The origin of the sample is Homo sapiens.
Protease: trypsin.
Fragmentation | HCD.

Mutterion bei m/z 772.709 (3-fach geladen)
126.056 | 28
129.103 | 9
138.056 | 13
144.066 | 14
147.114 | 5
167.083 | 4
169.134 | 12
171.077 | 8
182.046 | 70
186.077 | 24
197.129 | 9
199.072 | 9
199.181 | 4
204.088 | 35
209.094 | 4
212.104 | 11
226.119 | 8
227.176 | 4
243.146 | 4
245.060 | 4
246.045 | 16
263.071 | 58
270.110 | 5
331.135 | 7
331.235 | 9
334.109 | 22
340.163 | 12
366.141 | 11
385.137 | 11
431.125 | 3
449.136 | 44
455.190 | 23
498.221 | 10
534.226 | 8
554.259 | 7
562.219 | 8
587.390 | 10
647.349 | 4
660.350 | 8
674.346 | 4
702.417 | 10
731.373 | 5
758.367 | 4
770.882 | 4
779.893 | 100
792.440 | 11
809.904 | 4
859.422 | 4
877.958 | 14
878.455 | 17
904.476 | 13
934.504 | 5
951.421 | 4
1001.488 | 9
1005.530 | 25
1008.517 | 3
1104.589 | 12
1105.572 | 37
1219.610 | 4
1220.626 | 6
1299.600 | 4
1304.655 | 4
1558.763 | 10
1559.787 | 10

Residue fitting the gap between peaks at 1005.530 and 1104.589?
The difference is 99.059, which corresponds to valine (V), residue mass 99.068.

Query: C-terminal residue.
Lysine, written K.

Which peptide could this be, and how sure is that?
1. DM(+15.99)ADLPVPNQDVTSDDKQALK | 99%

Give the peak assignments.
  129.103 y1-H2O
  147.114 y1
  169.134 int PV-CO
  197.129 int PV
  199.072 b2-CH4SO
  212.104 int PN
  245.060 b2-H2O
  263.071 b2
  270.110 b3-CH4SO
  331.235 y3
  334.109 b3
  340.163 int PNQ
  385.137 b4-CH4SO
  431.125 b4-H2O
  449.136 b4
  455.190 int PNQD
  498.221 b5-CH4SO
  534.226 a5
  554.259 int PNQDV
  562.219 b5
  587.390 y5
  674.346 y12++
  702.417 y6
  731.373 y13++
  770.882 y14-H2O++
  779.893 y14++
  877.958 y16++
  878.455 y16++ iso1
  904.476 y8
  934.504 y17++
  951.421 b9-H2O
  1005.530 y9
  1104.589 y10
  1219.610 y11
  1558.763 y14

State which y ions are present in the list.
y1, y3, y5, y6, y8, y9, y10, y11, y12, y13, y14, y16 and y17.

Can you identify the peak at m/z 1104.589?
The peak at m/z 1104.589 is y10: the last 10 residues (VTSDDKQALK), charge 1+.

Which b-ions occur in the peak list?
b2, b3, b4 and b5.

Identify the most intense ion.
For m/z 779.893, the assignment is y14++: the last 14 residues (PNQDVTSDDKQALK), charge 2+.